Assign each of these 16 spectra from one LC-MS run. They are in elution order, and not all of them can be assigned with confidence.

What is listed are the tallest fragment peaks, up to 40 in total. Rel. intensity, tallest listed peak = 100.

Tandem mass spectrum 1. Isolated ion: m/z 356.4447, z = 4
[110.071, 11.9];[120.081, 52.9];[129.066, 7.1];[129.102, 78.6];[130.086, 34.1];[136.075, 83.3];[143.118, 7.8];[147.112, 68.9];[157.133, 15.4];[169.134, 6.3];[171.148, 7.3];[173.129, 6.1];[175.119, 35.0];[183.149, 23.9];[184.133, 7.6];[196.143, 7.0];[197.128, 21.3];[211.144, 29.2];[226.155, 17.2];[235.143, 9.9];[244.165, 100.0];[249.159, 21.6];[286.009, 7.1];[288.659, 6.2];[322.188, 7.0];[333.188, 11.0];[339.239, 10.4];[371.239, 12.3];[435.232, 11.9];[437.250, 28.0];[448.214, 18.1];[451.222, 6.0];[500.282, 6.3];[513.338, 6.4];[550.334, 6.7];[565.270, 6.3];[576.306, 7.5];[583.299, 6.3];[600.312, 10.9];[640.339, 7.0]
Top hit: KLIN[Deamidated]DYVKN[Deamidated]GTR, low
Observed mass: 1421.750 Da
Peak assignments: 136.075 imm Y, 169.134 b3-H2O++, 175.119 y1, 288.659 y5++, 333.188 y3, 448.214 y4, 576.306 y5

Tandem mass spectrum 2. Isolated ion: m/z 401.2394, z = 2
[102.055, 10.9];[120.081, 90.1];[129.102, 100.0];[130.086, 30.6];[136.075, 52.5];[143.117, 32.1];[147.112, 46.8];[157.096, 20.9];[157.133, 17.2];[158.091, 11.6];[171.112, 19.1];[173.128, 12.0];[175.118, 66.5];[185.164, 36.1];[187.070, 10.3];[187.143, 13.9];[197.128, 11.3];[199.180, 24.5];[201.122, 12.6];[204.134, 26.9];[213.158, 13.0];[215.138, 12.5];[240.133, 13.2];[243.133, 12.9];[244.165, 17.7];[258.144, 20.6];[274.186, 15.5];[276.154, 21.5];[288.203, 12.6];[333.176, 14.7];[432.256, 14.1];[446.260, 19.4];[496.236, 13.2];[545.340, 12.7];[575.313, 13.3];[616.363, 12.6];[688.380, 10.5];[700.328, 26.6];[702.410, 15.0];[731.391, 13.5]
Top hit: ILEGLEK, low; IIEIAN[Deamidated]K, low
Observed mass: 800.464 Da
Peak assignments for the first candidate: 102.055 imm E, 129.102 y1-H2O, 130.086 y1-NH3, 147.112 y1, 199.180 a2, 258.144 y2-H2O, 276.154 y2, 446.260 y4, 575.313 y5, 688.380 y6

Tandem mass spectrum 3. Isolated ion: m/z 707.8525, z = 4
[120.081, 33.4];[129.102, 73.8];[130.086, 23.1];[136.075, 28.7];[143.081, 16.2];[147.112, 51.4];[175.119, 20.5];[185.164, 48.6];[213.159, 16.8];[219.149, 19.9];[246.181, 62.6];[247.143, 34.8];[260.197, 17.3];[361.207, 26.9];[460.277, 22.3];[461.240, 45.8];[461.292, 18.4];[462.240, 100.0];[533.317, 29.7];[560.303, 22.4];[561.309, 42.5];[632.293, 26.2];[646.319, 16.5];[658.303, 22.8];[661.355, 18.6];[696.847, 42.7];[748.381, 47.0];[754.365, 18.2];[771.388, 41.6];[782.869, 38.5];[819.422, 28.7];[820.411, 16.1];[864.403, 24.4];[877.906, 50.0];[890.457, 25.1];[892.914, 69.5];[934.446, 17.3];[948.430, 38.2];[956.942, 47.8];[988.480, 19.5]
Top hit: AVNAC[Carbamidomethyl]HLSC[Carbamidomethyl]SALLQDNIADAVAC[Carbamidomethyl]AKR, very low
Observed mass: 2827.381 Da
Peak assignments: 175.119 y1, 754.365 b14-H2O++, 877.906 b16++, 890.457 y8, 934.446 b17++, 988.480 y18++

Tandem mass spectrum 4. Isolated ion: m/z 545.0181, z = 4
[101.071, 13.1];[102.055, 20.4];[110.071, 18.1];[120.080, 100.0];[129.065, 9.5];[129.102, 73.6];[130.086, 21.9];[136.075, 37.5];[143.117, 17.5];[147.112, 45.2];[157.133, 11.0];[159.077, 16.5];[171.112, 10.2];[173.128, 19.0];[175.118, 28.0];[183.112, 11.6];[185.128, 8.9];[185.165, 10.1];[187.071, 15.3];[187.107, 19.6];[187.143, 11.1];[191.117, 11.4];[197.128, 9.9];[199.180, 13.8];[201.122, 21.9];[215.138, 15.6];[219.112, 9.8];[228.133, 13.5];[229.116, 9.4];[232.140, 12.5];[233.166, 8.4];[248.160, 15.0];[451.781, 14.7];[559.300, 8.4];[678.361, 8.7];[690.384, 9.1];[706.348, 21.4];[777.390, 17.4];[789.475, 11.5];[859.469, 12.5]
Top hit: RLYGSEAFATDFQ[Deamidated]DSAAAKK, low; RLYGSEAFATDFQDSAAAKK selected as M+1, very low
Observed mass: 2176.043 Da
Peak assignments for the first candidate: 102.055 imm E, 120.080 imm F, 129.102 y1-H2O, 130.086 y1-NH3, 136.075 imm Y, 147.112 y1, 559.300 b5-H2O, 678.361 a6, 690.384 y7, 706.348 b6, 777.390 b7

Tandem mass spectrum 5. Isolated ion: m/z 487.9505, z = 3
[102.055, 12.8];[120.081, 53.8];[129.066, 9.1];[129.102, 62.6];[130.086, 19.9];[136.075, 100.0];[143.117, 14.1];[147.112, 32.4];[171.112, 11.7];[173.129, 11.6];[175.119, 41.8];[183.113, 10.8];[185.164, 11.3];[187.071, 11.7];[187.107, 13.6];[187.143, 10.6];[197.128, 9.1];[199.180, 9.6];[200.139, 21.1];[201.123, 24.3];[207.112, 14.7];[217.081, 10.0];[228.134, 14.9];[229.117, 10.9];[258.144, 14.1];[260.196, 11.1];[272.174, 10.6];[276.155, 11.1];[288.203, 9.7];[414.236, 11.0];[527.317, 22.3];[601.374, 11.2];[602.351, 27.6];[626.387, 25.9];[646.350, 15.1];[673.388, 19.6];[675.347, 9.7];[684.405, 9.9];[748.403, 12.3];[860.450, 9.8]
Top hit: TVLFLGTGDGQLLK, high
PTMs: none; Bonds covered: 5 of 13; Observed mass: 1460.830 Da; Order not shown by the fragments: T1-V2, L3-G8, D9-Q11
Peak assignments: 120.081 imm F, 129.102 y1-H2O, 130.086 y1-NH3, 147.112 y1, 173.129 a2, 183.113 b2-H2O, 187.143 y3++, 201.123 b2, 260.196 y2, 673.388 y6

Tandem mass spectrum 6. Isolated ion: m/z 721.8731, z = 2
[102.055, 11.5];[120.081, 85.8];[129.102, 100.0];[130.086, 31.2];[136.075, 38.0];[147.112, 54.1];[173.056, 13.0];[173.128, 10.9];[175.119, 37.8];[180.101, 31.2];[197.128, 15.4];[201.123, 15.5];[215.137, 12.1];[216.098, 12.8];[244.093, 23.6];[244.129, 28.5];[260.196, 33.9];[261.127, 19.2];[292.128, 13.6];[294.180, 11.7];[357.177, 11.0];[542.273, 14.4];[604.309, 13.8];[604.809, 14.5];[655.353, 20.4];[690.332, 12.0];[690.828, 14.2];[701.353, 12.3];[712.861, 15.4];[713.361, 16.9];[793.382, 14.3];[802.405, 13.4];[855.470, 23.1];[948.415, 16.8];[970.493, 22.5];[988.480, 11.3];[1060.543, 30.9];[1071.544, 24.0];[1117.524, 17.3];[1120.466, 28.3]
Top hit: QN[Deamidated]KTN[Deamidated]SILFYGR, low; Q[Deamidated]NKTN[Deamidated]SILFYGR, very low; QNKTN[Deamidated]SILFYGR selected as M+1, very low
Observed mass: 1441.732 Da
Peak assignments for the first candidate: 120.081 imm F, 136.075 imm Y, 175.119 y1, 216.098 a2, 244.093 b2, 542.273 y4, 655.353 y5, 712.861 precursor-H2O++, 713.361 precursor-NH3++, 855.470 y7, 970.493 y8, 1071.544 y9

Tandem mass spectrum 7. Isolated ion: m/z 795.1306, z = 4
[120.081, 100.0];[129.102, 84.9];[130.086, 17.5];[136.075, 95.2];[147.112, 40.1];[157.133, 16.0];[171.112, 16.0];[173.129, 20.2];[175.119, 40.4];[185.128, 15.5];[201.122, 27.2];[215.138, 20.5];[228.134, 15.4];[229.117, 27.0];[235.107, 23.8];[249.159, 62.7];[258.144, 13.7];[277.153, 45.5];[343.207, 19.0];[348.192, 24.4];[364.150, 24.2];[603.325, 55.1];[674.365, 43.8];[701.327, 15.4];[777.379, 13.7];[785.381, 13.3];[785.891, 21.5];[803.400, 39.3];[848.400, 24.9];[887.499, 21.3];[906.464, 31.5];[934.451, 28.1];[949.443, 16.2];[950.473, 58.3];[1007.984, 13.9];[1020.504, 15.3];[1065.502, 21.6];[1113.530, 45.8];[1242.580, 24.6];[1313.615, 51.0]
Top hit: LYHSEAFTVN[Deamidated]FGDTEEAKKQ[Deamidated]INDYVEK, low; LYHSEAFTVN[Deamidated]FGDTEEAKKQIN[Deamidated]DYVEK, low; LYHSEAFTVNFGDTEEAKKQ[Deamidated]INDYVEK selected as M+1, very low
Organism: Homo sapiens; Observed mass: 3176.493 Da
Peak assignments for the first candidate: 120.081 imm F, 129.102 y1-H2O, 130.086 y1-NH3, 136.075 imm Y, 147.112 y1, 249.159 a2, 258.144 y2-H2O, 277.153 b2, 348.192 FTV internal, 701.327 b6, 777.379 y20+++, 848.400 b7, 934.451 y16++, 949.443 b8, 1007.984 y17++, 1065.502 y18++

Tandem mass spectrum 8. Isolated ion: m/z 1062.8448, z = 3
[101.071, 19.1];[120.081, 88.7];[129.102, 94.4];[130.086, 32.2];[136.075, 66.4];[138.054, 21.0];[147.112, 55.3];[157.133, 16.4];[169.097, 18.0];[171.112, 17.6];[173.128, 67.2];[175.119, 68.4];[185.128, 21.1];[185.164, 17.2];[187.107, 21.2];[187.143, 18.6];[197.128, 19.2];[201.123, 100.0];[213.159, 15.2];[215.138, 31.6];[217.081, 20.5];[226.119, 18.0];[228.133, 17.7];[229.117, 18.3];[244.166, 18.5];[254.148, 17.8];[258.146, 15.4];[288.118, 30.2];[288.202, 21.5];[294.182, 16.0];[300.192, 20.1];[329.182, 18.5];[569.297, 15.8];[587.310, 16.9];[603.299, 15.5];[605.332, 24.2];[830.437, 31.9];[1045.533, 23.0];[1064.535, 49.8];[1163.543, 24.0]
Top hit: not identified
Observed mass: 3185.513 Da

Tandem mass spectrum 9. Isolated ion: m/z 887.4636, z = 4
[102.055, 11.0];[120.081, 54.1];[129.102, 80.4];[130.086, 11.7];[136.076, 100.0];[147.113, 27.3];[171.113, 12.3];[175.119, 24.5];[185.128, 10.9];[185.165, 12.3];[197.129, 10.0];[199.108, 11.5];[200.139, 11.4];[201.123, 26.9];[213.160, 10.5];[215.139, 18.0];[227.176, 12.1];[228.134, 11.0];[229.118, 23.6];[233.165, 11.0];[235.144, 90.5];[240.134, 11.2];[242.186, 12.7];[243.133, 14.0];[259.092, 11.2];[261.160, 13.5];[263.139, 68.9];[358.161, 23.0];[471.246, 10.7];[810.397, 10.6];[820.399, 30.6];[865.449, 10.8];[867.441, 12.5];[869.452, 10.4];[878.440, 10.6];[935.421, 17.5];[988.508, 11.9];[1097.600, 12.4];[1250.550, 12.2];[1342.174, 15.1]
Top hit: VYVEELKPTPEGDLEILLQKWEN[Deamidated]GEC[Carbamidomethyl]AQKK selected as M+2, low
Observed mass: 3545.825 Da (M+2 peak)
Peak assignments: 102.055 imm E, 129.102 y1-H2O, 130.086 y1-NH3, 136.076 imm Y, 147.113 y1, 171.113 PT-CO internal, 199.108 PT internal, 201.123 VE-CO internal, 215.139 EL-CO internal, 227.176 IL internal, 229.118 VE internal, 235.144 a2, 242.186 LK internal, 243.133 EL internal, 259.092 EE internal, 263.139 b2, 358.161 VEE internal, 471.246 VEEL internal, 810.397 y13++, 820.399 y7, 935.421 y8, 1250.550 y10

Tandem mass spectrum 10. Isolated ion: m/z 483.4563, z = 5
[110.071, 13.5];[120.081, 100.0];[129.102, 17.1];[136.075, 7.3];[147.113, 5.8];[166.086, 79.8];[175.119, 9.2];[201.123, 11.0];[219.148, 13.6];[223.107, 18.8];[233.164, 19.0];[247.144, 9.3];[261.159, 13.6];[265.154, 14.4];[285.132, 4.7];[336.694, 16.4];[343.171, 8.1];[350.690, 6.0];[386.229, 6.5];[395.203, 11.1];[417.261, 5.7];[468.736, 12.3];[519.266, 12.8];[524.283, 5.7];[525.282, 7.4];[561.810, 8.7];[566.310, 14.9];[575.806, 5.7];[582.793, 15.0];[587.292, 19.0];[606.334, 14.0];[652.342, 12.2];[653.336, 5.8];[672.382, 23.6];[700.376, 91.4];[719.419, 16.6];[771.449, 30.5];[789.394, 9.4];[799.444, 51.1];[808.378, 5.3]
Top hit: TKLEEHLEGIVN[Deamidated]IFHQYSVR, high
PTMs: deamidation on N12; Bonds covered: 9 of 19; Organism: Homo sapiens; Observed mass: 2412.245 Da; Order not shown by the fragments: T1-G9, Y17-V19
Peak assignments: 110.071 imm H, 120.081 imm F, 136.075 imm Y, 175.119 y1, 395.203 y6++, 468.736 y7++, 519.266 b9++, 524.283 y4, 525.282 y8++, 575.806 b10++, 582.793 y9++, 652.342 y5, 789.394 y6

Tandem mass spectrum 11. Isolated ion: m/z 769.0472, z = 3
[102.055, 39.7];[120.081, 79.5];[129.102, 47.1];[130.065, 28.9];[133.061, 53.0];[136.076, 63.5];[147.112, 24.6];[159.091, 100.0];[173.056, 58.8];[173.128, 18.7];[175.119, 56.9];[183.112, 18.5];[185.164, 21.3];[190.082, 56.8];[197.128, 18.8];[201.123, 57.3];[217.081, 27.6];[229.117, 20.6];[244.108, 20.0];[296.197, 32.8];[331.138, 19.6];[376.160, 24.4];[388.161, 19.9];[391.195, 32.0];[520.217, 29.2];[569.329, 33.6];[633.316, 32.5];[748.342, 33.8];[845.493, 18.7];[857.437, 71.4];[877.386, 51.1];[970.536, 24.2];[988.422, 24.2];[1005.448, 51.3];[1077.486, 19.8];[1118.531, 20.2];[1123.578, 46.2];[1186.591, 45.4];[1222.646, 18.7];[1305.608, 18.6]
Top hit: IRELESQ[Deamidated]ISELQEDLESER selected as M+1, high
PTMs: deamidation on Q7; Bonds covered: 9 of 18; Organism: Homo sapiens; Observed mass: 2304.120 Da (M+1 peak); Order not shown by the fragments: I1-Q7, S9-E10, L15-E16, S17-E18
Peak assignments: 102.055 imm E, 175.119 y1, 391.195 y3, 633.316 y5, 748.342 y6, 857.437 b7, 877.386 y7, 970.536 b8, 988.422 y8-NH3, 1005.448 y8, 1118.531 y9, 1186.591 b10

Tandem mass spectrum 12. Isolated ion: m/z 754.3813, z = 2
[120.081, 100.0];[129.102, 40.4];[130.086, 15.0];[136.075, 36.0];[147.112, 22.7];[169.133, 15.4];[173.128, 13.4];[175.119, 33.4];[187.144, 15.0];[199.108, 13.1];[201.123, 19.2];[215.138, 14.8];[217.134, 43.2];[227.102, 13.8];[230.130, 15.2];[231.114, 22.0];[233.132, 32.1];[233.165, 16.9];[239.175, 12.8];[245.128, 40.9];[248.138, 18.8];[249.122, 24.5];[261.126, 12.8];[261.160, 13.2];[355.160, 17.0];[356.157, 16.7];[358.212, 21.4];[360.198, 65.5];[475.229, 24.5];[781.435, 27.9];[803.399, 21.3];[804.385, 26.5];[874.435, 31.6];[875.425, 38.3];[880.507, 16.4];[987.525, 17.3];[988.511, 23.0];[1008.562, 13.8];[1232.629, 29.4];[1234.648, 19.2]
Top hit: QFPFLASIQ[Deamidated]N[Deamidated]QGR, high
PTMs: deamidation on Q9 and deamidation on N10; Bonds covered: 7 of 12; Organism: Homo sapiens; Observed mass: 1506.748 Da; Order not shown by the fragments: Q1-F2, P3-F4, S7-Q9, Q11-G12
Peak assignments: 120.081 imm F, 175.119 y1, 248.138 a2, 356.157 b3-NH3, 358.212 PFL internal, 360.198 y3, 475.229 y4, 804.385 y7, 875.425 y8, 988.511 y9, 1232.629 y11

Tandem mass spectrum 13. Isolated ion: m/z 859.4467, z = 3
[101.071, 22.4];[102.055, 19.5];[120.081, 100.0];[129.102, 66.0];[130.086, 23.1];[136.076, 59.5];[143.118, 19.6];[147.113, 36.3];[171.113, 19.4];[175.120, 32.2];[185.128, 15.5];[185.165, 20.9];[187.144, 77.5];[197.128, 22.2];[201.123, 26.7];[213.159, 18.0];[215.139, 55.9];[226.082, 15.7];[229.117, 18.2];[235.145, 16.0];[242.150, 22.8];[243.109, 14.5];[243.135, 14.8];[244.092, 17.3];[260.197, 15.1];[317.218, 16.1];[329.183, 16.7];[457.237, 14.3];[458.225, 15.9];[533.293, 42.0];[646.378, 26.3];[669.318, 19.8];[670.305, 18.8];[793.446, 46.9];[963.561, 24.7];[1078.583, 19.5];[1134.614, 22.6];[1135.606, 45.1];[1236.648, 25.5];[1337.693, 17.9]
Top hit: TLNQ[Deamidated]PDSQLQLTTGN[Deamidated]GLFLSEGLK, low; TLNQPDSQLQ[Deamidated]LTTGN[Deamidated]GLFLSEGLK, very low; TLNQPDSQ[Deamidated]LQLTTGN[Deamidated]GLFLSEGLK, very low
Organism: Homo sapiens; Observed mass: 2575.318 Da
Peak assignments for the first candidate: 101.071 imm Q, 102.055 imm E, 120.081 imm F, 129.102 y1-H2O, 130.086 y1-NH3, 143.118 GL-CO internal, 147.113 y1, 171.113 GL internal, 187.144 a2, 197.128 b2-H2O, 201.123 LS internal, 215.139 b2, 242.150 QL internal, 244.092 NQ[Deamidated] internal, 260.197 y2, 317.218 y3, 329.183 b3, 458.225 b4, 533.293 y5, 646.378 y6, 669.318 PDSQLQ internal, 670.305 b6, 793.446 y7, 963.561 y9, 1078.583 y10, 1135.606 y11, 1236.648 y12, 1337.693 y13

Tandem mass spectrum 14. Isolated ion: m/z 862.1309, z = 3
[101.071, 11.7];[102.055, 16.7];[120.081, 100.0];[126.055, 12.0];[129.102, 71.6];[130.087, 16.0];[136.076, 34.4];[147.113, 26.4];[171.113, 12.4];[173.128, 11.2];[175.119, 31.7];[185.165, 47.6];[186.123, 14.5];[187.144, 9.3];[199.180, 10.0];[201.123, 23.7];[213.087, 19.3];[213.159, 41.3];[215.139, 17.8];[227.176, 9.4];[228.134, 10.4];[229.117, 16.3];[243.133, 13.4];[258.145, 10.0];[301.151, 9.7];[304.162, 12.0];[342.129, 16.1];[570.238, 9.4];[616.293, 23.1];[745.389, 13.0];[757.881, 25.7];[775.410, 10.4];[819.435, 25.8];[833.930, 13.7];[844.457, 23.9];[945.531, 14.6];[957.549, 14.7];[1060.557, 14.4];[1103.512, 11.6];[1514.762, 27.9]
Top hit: GKDLSMIVLLPN[Deamidated]EIDGLQ[Deamidated]KLEEK, high
PTMs: deamidation on N12 and deamidation on Q18; Bonds covered: 10 of 22; Observed mass: 2583.371 Da; Order not shown by the fragments: G1-K2, L4-I7, P11-I14, G16-L17, Q18-E22
Peak assignments: 102.055 imm E, 129.102 y1-H2O, 130.087 y1-NH3, 147.113 y1, 186.123 b2, 258.145 y2-H2O, 301.151 b3, 342.129 PN[Deamidated]E internal, 570.238 PN[Deamidated]EID internal, 745.389 b7, 757.881 y13++, 775.410 y6, 844.457 b8, 945.531 y8, 957.549 b9, 1060.557 y9, 1514.762 y13

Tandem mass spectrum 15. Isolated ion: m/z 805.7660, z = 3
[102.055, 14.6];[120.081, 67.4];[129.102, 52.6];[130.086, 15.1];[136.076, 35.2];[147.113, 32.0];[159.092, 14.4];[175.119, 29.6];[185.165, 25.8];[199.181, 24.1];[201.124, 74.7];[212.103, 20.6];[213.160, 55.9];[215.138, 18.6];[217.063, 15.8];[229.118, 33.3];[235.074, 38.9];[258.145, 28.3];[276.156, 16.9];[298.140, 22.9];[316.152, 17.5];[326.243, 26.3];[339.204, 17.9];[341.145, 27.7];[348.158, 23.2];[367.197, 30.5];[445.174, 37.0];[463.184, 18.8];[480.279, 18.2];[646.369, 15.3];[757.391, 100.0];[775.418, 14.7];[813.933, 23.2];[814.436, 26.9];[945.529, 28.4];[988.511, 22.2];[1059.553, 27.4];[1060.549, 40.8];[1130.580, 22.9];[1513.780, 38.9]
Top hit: DLSM[Oxidation]IVLLPNEIDGLQ[Deamidated]KLEEK selected as M+1, high
PTMs: oxidation on M4 and deamidation on Q16; Bonds covered: 11 of 20; Observed mass: 2414.276 Da (M+1 peak); Order not shown by the fragments: D1-L2, I5-L7, P9-I12, G14-L15, K17-E19
Peak assignments: 102.055 imm E, 129.102 y1-H2O, 130.086 y1-NH3, 147.113 y1, 185.165 IV-CO internal, 201.124 a2, 212.103 PN internal, 213.160 IV internal, 217.063 SM[Oxidation]-H2O internal, 229.118 b2, 235.074 SM[Oxidation] internal, 258.145 y2-H2O, 276.156 y2, 298.140 b3-H2O, 316.152 b3, 326.243 IVL internal, 341.145 PNE internal, 348.158 LSM[Oxidation] internal, 445.174 b4-H2O, 463.184 b4, 646.369 y5, 757.391 y13++, 775.418 y6, 813.933 y14++, 814.436 y14++ iso1, 945.529 y8, 1060.549 y9, 1513.780 y13

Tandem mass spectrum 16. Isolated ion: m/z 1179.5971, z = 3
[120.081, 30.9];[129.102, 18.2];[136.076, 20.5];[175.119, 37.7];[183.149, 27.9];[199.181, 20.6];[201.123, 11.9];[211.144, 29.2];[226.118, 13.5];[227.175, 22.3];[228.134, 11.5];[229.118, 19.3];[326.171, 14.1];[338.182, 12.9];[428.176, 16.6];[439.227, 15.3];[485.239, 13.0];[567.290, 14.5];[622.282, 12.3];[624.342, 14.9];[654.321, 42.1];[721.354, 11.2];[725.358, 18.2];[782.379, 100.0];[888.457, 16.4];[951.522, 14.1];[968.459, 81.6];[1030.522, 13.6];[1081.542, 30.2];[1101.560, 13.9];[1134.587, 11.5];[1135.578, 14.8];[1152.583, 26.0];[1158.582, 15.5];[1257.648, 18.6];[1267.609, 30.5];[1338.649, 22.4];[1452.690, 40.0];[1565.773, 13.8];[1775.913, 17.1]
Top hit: no peptide assigned
Observed mass: 3535.769 Da

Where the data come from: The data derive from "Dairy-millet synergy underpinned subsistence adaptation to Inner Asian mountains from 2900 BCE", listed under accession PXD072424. Sample: Homo sapiens. Sample conditions: material: dental calculus; extract: EDTA demineralization, FASP tryptic digest. Protein cleavage by trypsin. Spectrometer: Q Exactive HF.